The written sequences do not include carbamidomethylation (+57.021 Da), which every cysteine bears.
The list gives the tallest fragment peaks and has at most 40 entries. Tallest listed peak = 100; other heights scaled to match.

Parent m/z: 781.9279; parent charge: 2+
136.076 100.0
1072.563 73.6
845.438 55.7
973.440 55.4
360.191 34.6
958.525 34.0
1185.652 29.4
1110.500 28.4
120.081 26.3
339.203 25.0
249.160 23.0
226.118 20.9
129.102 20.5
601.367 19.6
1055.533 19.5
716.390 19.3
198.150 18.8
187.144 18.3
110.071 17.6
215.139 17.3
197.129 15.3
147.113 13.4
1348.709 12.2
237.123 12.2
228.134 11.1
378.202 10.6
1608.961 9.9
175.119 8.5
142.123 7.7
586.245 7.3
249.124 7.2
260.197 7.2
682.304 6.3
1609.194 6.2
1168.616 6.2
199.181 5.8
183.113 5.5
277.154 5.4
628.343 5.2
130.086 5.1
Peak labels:
136.08	immonium Y
1072.56	y9+
845.44	y7+
360.19	b3-H2O+
958.53	y8+
1185.65	y10+
249.16	internal-YL-CO
129.10	y1-H2O+
601.37	y5+
1055.53	y9-NH3+
716.39	y6+
187.14	a2+
215.14	b2+
197.13	b2-H2O+
147.11	y1+
1348.71	y11+
228.13	internal-LN
378.20	b3+
260.20	y2+
1168.62	y10-NH3+
277.15	internal-YL
130.09	y1-NH3+
Proposed peptides: {"ITYLNLEDNNLLK": 0.99}
Formula: C70H115N17O23
Mass error: +3.9 ppm
Intensity explained: 67%
Cleavages seen: 9 of 12
Protein match: Serine/threonine kinase (A0A3Q0KQ72)
Residues: 2925-2937
Taxon: Schistosoma mansoni
Measured neutral mass: 1561.841 Da

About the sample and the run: The sample under study is from Schistosoma mansoni. Recorded for this sample: material: esophageal fragment; time: adult, 45 days after mouse infection. The protease here was trypsin.